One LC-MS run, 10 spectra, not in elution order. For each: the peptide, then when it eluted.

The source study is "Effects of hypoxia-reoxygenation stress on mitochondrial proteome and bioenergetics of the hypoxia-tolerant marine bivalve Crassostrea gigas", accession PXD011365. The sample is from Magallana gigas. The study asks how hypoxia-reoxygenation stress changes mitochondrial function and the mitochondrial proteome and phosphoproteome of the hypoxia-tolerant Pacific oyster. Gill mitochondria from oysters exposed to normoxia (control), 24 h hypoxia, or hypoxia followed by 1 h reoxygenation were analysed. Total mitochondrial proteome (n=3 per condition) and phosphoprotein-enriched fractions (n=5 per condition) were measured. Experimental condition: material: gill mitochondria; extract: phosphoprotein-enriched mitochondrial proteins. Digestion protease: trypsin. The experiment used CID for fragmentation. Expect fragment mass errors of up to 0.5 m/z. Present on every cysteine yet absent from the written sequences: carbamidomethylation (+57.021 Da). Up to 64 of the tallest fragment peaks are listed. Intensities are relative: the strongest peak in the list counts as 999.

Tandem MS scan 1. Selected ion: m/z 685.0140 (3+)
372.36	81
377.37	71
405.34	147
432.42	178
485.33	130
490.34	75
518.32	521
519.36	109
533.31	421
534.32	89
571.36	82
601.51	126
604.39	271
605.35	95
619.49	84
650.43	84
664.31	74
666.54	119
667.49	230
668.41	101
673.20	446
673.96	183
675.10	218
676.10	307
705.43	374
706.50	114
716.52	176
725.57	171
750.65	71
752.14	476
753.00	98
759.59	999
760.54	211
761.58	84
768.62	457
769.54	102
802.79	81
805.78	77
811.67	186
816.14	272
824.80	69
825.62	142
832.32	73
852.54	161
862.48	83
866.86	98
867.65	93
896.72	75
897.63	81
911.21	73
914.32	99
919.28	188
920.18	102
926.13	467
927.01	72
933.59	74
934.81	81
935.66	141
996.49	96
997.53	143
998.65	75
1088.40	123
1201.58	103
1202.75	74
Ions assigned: 432.42: y3 | 533.31: y4 | 604.39: y5 | 705.43: y6 | 852.54: y7 | 768.62: y14^2+ | 824.80: y15^2+ | 405.34: b4 | 518.32: b5 | 601.51: b12^2+ | 675.10: b13^2+ | 725.57: b14^2+ | 811.67: b16^2+ | 759.59: y14-18^2+ | 816.14: y15-18^2+ | 897.63: y16-18^2+ | 926.13: y17-18^2+ | 752.14: b15-18^2+ | 377.37: a4 | 490.34: a5 | 716.52: a7 or b14-18^2+ | 519.36: b5 M+1 | 534.32: y4 M+1 | 605.35: y5 M+1 | 706.50: y6 M+1
Proposed sequence: IAGYIPEGATDLFTATEQR
Estimated confidence: firm, 99%
Could also be: n/a
tR = 123.9 min

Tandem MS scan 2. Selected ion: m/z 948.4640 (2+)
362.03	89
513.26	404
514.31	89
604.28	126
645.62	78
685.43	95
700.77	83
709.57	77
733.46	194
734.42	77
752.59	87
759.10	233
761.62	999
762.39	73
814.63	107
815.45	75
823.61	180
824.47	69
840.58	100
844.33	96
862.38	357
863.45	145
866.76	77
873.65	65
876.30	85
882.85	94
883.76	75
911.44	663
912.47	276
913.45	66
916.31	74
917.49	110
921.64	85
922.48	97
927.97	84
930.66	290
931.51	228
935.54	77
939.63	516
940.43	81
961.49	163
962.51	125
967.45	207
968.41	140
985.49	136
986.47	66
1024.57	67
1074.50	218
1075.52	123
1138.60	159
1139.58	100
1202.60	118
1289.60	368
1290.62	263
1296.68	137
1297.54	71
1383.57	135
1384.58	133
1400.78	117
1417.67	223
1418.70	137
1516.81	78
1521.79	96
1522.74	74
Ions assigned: 604.28: y5 | 733.46: y6 | 862.38: y7 | 961.49: y8 | 1074.50: y9 | 1202.60: y10 | 1289.60: y11 | 1417.67: y12 | 709.57: y12^2+ | 1516.81: y13 | 759.10: y13^2+ | 823.61: y14^2+ | 935.54: b8 | 844.33: y7-18 | 362.03: b3-18 | 917.49: b8-18 | 939.63: precursor-18^2+ | 734.42: y6 M+1 | 863.45: y7 M+1 | 962.51: y8 M+1 | 1075.52: y9 M+1 | 1290.62: y11 M+1 | 1418.70: y12 M+1
Proposed sequence: YSEVQSQLVEEEEKAK
Estimated confidence: firm, 99%
Could also be: n/a
tR = 62.0 min

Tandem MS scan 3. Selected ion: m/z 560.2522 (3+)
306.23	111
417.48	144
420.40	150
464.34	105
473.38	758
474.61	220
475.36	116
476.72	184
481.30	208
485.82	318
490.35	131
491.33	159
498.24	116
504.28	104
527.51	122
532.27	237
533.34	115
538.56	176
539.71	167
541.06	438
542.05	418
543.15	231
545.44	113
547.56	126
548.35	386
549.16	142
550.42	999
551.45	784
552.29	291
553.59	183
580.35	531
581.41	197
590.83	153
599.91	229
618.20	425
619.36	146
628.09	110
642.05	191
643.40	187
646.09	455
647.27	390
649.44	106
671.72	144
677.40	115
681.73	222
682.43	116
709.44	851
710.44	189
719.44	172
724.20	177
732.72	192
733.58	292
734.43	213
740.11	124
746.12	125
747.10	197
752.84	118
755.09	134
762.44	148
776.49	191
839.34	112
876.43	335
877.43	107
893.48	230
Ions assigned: 724.20: y6 | 839.34: y7 | 420.40: y7^2+ | 485.82: y8^2+ | 550.42: y9^2+ | 599.91: y10^2+ | 755.09: y13^2+ | 481.30: b5 | 580.35: b6 | 709.44: b7 | 752.84: b14^2+ | 581.41: b6 M+1 | 710.44: b7 M+1
Proposed sequence: VANPVVEMDGDEM[+15.9949]TR
Estimated confidence: firm, 98%
Could also be: n/a
tR = 66.0 min

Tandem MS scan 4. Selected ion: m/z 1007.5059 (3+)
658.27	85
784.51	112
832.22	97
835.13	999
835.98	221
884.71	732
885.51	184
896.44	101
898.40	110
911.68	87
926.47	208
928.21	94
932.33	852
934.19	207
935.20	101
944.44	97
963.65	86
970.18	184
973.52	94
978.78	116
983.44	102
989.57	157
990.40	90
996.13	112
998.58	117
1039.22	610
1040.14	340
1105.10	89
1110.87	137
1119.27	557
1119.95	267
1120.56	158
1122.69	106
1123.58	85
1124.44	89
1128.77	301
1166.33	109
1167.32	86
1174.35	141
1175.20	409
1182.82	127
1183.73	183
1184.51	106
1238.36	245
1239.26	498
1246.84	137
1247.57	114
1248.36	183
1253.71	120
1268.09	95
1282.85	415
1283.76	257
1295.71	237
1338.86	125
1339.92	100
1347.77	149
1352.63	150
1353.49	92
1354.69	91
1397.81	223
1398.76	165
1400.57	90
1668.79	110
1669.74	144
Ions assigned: 658.27: y6 | 1124.44: y10 | 1668.79: y14 | 835.13: y14^2+ | 884.71: y15^2+ | 934.19: y16^2+ | 1039.22: y18^2+ | 1119.27: y19^2+ | 1247.57: y21^2+ | 1282.85: y22^2+ | 1397.81: y24^2+ | 932.33: y24^3+ | 784.51: b7 | 944.44: b8 | 1253.71: b11 | 1352.63: b12 | 1246.84: b21^2+ | 1338.86: b23^2+ | 1353.49: b12 M+1
Proposed sequence: LLTEAQQCPIVVPFYHYGMDEALPTK
Estimated confidence: firm, 99%
Could also be: n/a
tR = 126.3 min

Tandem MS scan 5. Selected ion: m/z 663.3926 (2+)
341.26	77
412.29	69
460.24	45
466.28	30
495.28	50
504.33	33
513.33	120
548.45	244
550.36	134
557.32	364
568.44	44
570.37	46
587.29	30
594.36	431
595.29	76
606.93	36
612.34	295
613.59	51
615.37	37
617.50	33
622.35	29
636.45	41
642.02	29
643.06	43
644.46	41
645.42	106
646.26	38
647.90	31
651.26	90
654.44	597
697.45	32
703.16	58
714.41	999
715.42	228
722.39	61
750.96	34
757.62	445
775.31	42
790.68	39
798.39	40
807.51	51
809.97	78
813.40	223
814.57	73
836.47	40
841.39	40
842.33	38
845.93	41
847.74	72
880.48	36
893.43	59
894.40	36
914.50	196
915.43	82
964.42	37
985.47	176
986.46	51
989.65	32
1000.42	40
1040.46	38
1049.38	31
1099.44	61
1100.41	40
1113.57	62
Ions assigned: 504.33: y4 | 617.50: y5 | 714.41: y6 | 813.40: y7 | 914.50: y8 | 985.47: y9 | 1113.57: y10 | 557.32: y10^2+ | 341.26: b3 | 412.29: b4 | 513.33: b5 | 612.34: b6 | 697.45: y6-17 | 548.45: y10-18^2+ | 495.28: b5-18 | 594.36: b6-18 | 654.44: precursor-18^2+ | 715.42: y6 M+1 | 814.57: y7 M+1 | 915.43: y8 M+1 | 986.46: y9 M+1
Proposed sequence: VIQATVPLSELR
Estimated confidence: firm, 99%
Could also be: n/a
tR = 82.9 min

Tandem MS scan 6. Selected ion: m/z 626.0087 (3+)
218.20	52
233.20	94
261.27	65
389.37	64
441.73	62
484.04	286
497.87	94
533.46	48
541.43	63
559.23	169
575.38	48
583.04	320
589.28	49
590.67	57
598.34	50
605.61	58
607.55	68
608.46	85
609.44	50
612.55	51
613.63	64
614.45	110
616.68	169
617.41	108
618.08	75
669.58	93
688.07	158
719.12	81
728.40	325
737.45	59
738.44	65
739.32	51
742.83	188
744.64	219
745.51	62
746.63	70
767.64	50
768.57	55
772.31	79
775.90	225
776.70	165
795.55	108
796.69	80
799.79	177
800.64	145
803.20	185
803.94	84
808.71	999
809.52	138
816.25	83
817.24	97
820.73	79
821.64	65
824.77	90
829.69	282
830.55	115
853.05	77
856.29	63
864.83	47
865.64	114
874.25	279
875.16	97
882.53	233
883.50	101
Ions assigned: 575.38: y5 | 738.44: y6 | 795.55: y7 | 882.53: y8 | 688.07: y12^2+ | 744.64: y13^2+ | 808.71: y14^2+ | 261.27: b2 | 497.87: b8^2+ | 541.43: b9^2+ | 816.25: b14^2+ | 865.64: b15^2+ | 598.34: b5-17 | 233.20: a2 | 883.50: y8 M+1
Proposed sequence: FIQIIHEISGYESLVK
Estimated confidence: firm, 99%
Could also be: n/a
tR = 121.9 min

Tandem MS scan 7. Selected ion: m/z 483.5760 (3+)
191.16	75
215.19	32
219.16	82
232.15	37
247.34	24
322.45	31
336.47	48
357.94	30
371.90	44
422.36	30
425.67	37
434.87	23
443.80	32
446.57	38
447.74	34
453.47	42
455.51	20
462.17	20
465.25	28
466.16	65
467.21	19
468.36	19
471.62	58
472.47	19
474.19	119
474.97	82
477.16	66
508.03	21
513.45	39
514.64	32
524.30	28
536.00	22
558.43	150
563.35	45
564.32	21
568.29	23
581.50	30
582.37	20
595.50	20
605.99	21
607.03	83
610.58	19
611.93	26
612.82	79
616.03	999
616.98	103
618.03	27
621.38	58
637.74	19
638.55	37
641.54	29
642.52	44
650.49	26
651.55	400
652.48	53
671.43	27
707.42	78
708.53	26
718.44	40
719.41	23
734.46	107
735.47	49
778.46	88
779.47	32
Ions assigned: 563.35: y5 | 650.49: y6 | 707.42: y7 | 778.46: y8 | 558.43: y11^2+ | 616.03: y12^2+ | 651.55: y13^2+ | 219.16: b2 | 671.43: b6 | 607.03: y12-18^2+ | 191.16: a2 | 564.32: y5 M+1 | 708.53: y7 M+1 | 779.47: y8 M+1
Proposed sequence: FADSHIAGSPFTAK
Estimated confidence: firm, 99%
Could also be: n/a
tR = 61.1 min

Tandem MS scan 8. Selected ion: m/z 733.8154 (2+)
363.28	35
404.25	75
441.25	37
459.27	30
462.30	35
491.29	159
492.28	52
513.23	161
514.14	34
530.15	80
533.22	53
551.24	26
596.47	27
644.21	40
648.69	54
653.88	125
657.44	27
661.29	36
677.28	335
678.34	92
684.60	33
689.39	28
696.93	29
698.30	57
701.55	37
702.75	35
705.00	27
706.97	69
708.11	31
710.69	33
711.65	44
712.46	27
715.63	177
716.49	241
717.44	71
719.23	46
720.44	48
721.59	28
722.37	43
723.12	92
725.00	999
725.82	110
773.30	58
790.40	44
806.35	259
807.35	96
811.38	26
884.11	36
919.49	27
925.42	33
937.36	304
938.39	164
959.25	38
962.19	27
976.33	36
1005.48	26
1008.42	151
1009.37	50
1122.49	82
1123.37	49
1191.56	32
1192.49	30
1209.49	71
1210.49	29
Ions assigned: 404.25: y4 | 491.29: y5 | 677.28: y6 | 806.35: y7 | 937.36: y8 | 1008.42: y9 | 1122.49: y10 | 1209.49: y11 | 653.88: y12^2+ | 459.27: b4 | 530.15: b5 | 661.29: b6 | 790.40: b7 | 976.33: b8 | 1191.56: y11-18 | 441.25: b4-18 | 513.23: b5-17 | 644.21: b6-17 | 773.30: b7-17 | 959.25: b8-17 | 725.00: precursor-18^2+ | 492.28: y5 M+1 | 514.14: b5-17 M+1 | 678.34: y6 M+1 | 807.35: y7 M+1 | 938.39: y8 M+1 | 1009.37: y9 M+1 | 1123.37: y10 M+1 | 1210.49: y11 M+1
Proposed sequence: CPSNAMEWSSAAR
Estimated confidence: good, 90%
Could also be: n/a
tR = 59.0 min

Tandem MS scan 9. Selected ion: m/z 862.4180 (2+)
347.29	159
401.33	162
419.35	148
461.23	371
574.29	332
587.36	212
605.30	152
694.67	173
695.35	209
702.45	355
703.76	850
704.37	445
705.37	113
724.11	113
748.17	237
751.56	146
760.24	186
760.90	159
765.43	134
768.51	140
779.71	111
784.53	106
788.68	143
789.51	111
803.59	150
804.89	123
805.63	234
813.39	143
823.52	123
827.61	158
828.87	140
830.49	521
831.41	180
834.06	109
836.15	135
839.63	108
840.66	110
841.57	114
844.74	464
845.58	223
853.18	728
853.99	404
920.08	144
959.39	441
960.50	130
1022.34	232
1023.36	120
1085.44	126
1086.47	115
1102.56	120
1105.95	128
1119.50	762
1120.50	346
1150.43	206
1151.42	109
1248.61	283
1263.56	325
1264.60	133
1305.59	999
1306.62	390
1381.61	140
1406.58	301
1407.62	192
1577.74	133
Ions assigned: 347.29: y3 | 461.23: y4 | 574.29: y5 | 702.45: y6 | 830.49: y7 | 959.39: y8 | 1119.50: y9 | 1248.61: y10 | 1305.59: y11 | 1406.58: y12 | 703.76: y12^2+ | 605.30: b6 | 765.43: b7 | 1022.34: b9 | 1150.43: b10 | 1263.56: b11 | 1577.74: b14 | 813.39: y7-17 | 853.18: precursor-18^2+ | 831.41: y7 M+1 | 960.50: y8 M+1 | 1023.36: b9 M+1 | 1120.50: y9 M+1 | 1151.42: b10 M+1 | 1264.60: b11 M+1 | 1306.62: y11 M+1 | 1407.62: y12 M+1
Proposed sequence: FGITGECEQQLNSIK
Estimated confidence: firm, 99%
Could also be: n/a
tR = 81.9 min

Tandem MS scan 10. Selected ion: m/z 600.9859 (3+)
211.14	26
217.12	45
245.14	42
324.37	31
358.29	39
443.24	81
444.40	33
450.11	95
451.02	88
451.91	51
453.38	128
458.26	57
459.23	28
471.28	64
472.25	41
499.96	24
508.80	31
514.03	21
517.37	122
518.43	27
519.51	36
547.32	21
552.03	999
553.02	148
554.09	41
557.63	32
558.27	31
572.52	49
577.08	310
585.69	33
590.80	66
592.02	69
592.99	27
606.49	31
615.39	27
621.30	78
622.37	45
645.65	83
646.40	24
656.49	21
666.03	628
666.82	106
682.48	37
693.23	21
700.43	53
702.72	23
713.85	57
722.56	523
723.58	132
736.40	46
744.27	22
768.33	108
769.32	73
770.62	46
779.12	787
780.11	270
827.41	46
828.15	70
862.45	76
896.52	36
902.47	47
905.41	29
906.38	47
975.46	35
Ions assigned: 458.26: y4 | 621.30: y5 | 768.33: y6 | 905.41: y7 | 453.38: y7^2+ | 615.39: y10^2+ | 666.03: y11^2+ | 722.56: y12^2+ | 779.12: y13^2+ | 827.41: y14^2+ | 245.14: b2 | 358.29: b3 | 471.28: b4 | 700.43: b6 | 896.52: b8 | 517.37: b9^2+ | 217.12: a2 | 443.24: a4
Proposed sequence: FPLITQPVHFYGPER
Estimated confidence: firm, 99%
Could also be: n/a
tR = 101.0 min